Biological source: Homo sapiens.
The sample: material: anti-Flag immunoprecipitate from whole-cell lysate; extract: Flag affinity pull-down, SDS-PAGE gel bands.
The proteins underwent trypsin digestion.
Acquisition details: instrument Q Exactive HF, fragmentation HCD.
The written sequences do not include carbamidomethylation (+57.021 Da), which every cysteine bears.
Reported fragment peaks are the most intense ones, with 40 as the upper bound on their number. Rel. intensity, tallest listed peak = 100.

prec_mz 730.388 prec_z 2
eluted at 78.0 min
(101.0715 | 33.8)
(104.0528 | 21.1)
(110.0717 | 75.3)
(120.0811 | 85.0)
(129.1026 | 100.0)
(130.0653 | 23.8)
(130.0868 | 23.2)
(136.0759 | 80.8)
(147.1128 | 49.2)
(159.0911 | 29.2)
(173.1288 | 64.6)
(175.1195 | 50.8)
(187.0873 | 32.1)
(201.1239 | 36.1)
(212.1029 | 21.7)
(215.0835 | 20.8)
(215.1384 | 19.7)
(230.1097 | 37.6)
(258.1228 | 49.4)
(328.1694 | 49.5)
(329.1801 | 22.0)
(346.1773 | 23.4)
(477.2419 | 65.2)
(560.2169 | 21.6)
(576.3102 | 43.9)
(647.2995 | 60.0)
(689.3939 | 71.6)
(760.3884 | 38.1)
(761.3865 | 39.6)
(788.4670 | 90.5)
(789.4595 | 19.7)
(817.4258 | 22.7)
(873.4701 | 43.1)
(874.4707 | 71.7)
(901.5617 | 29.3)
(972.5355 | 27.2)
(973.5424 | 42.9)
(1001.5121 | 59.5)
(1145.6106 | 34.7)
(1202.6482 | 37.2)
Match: MTLIPSPNSPFQK (confidence 0.90)
Chemical formula: C66H106N16O19S; Theoretical neutral mass: 1458.7541 Da; Explained intensity: 28%; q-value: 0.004; Protein: Tetratricopeptide repeat protein 28 (TTC28, Q96AY4)
Labelled peaks: 101.0715 immonium Q; 104.0528 immonium M; 120.0811 immonium F; 129.1026 y1-H2O; 130.0868 y1-NH3; 147.1128 y1; 215.0835 b2-H2O; 328.1694 b3-H2O; 346.1773 b3; 817.4258 y7; 1001.5121 y9
Likely also present: AWTQVLLGQAEDK, charge 2, m/z 729.88; its peaks: 258.1228 b2; 647.2995 y6; 760.3884 y7; 873.4701 y8; 972.5355 y9